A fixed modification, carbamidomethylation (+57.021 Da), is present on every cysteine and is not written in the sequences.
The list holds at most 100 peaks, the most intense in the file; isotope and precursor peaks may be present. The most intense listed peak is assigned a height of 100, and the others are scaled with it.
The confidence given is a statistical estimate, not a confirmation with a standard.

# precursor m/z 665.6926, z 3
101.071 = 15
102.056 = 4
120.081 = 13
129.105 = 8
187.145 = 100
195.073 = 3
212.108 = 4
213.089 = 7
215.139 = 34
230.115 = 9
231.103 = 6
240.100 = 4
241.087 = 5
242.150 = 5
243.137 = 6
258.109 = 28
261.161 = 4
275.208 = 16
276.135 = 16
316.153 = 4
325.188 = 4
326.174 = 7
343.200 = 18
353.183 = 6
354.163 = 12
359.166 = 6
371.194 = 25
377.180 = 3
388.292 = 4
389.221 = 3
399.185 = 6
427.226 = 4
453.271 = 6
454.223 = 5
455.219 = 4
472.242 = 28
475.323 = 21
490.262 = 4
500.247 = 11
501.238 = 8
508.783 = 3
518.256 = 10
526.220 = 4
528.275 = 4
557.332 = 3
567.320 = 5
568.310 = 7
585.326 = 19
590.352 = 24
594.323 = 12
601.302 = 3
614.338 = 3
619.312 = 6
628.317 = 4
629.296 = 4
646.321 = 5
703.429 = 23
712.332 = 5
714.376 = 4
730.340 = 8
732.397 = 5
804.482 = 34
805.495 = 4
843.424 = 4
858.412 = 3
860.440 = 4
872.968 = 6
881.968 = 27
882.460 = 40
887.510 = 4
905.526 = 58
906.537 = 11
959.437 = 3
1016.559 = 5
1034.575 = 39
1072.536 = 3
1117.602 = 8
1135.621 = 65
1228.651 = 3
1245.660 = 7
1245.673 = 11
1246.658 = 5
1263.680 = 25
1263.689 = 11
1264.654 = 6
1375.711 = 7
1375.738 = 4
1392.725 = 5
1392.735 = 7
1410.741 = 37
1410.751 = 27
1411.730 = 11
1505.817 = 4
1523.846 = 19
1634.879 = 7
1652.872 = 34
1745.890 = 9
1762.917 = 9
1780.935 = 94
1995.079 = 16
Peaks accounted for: 275.208 -> y2 +KK | 388.292 -> y3 +I | 475.323 -> y4 +S | 590.352 -> y5 +D | 703.429 -> y6 +I | 804.482 -> y7 +T | 905.526 -> y8 +T | 453.271 -> y8^2+ | 1034.575 -> y9 +E | 1135.621 -> y10 +T | 568.310 -> y10^2+ | 1263.680 -> y11 +Q | 1410.751 -> y12 +F | 1523.846 -> y13 +I | 1652.872 -> y14 +E | 1780.935 -> y15 +Q | 215.139 -> b2 +TL | 343.200 -> b3 +Q | 472.242 -> b4 +E | 585.326 -> b5 +I | 732.397 -> b6 +F | 860.440 -> b7 +Q | 887.510 -> y8-H2O | 1016.559 -> y9-H2O | 508.783 -> y9-H2O^2+ | 1117.602 -> y10-H2O | 1245.673 -> y11-H2O | 1392.735 -> y12-H2O | 1505.817 -> y13-H2O | 1634.879 -> y14-H2O | 1762.917 -> y15-H2O | 881.968 -> y15-H2O^2+ | 882.460 -> y15-NH3^2+ | 325.188 -> b3-H2O | 326.174 -> b3-NH3 | 454.223 -> b4-H2O | 455.219 -> b4-NH3 | 567.320 -> b5-H2O | 714.376 -> b6-H2O | 843.424 -> b7-NH3 | 1072.536 -> b9-H2O | 187.145 -> a2 | 557.332 -> a5 | 1995.079 -> p | 230.115 -> internal QT | 240.100 -> internal QE-H2O | 242.150 -> internal LQ | 258.109 -> internal QE | 261.161 -> internal IF | 276.135 -> internal FQ | 316.153 -> internal IDS | 353.183 -> internal LQE-H2O | 371.194 -> internal LQE | 377.180 -> internal FQT | 389.221 -> internal IFQ | 101.071 -> immonium Q | 102.056 -> immonium E | 120.081 -> immonium F | 906.537 -> y8 13C
Putative peptide: TLQEIFQTETTIDSIKK
How sure: firm, 99%
Close rivals: none found
Mods: none
Elemental formula: C88H147N21O31
Precursor mass error: -0.6 ppm
Matched intensity: 79%
Measured neutral mass: 1994.056 Da
Order not fixed by the main ion series: T1-L2

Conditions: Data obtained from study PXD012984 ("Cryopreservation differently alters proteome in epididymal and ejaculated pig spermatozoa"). Sample from Sus scrofa domesticus. Recorded for this sample: material: spermatozoa. Digestion enzyme: trypsin. Analysis was carried out on TripleTOF 5600.